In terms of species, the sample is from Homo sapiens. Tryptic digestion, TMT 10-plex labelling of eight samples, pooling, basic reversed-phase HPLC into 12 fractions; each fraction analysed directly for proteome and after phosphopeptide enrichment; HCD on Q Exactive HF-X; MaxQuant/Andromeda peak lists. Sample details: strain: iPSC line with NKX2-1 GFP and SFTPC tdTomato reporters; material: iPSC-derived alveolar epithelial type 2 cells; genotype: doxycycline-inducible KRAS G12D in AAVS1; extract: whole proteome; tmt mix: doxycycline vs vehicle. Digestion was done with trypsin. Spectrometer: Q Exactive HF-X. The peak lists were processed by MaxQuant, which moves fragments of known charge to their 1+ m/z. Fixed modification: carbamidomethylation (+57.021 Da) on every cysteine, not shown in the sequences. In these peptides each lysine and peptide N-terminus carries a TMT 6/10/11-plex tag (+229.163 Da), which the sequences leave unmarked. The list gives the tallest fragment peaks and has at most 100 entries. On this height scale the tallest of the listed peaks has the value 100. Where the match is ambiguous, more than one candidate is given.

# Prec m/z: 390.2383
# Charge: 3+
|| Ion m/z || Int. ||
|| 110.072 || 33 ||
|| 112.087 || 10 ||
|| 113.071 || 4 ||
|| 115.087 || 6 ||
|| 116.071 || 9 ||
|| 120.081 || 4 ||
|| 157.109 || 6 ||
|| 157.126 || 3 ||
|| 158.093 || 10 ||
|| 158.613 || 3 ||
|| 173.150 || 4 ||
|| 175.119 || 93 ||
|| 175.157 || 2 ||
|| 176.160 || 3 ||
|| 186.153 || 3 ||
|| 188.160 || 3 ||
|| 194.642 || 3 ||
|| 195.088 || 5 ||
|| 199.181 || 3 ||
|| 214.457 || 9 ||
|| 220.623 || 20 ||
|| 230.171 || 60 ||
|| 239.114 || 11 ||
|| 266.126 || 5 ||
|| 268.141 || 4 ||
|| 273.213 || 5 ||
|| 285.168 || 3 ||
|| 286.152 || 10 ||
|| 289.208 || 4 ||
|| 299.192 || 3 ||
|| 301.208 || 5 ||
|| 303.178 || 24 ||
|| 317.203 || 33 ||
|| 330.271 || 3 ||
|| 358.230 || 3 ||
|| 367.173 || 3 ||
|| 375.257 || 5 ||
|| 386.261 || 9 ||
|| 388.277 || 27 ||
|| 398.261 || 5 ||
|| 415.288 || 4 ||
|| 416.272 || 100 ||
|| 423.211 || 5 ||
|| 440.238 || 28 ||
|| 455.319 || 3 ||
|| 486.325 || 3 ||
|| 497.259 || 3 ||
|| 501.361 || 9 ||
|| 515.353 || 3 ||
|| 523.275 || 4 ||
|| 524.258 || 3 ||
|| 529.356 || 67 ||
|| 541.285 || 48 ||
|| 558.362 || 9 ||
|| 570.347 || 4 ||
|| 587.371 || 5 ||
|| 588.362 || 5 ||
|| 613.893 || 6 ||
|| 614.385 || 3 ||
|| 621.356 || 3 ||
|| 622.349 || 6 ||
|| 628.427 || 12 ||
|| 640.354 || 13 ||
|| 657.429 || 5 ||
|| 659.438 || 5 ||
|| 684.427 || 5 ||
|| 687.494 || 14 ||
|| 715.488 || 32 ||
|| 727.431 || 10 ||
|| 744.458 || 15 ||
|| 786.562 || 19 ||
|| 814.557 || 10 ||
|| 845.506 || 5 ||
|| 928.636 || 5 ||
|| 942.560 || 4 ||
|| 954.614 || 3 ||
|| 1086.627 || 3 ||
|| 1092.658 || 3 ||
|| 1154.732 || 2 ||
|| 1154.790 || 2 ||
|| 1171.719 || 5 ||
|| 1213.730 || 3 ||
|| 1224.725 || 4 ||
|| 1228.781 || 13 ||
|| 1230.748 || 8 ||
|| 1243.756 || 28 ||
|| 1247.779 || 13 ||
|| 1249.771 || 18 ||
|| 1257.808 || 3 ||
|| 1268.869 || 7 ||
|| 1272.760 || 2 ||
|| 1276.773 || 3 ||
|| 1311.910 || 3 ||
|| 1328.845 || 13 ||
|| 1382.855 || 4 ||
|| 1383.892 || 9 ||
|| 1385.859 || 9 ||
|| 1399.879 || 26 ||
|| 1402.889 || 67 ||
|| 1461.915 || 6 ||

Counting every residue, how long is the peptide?
8 amino acid residues.

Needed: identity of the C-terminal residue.
R, that is, arginine.

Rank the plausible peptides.
SVLVTHQR
Conf.: very high

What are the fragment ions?
110.072 Imm-H; 112.087 Imm-R-NH3; 157.109 y1-H2O; 158.093 y1-NH3; 175.119 y1; 220.623 y3++; 230.171 tag ion; 239.114 internal-TH; 266.126 internal-HQ; 285.168 y2-H2O; 286.152 y2-NH3; 289.208 a1; 303.178 y2; 317.203 b1; 367.173 internal-THQ; 388.277 a2; 398.261 b2-H2O; 416.272 b2; 423.211 y3-NH3; 440.238 y3; 501.361 a3; 523.275 y4-H2O; 524.258 y4-NH3; 529.356 b3; 541.285 y4; 622.349 y5-H2O; 628.427 b4; 640.354 y5

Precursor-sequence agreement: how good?
The m/z calculates to 390.2382, so the error is +0.3 ppm.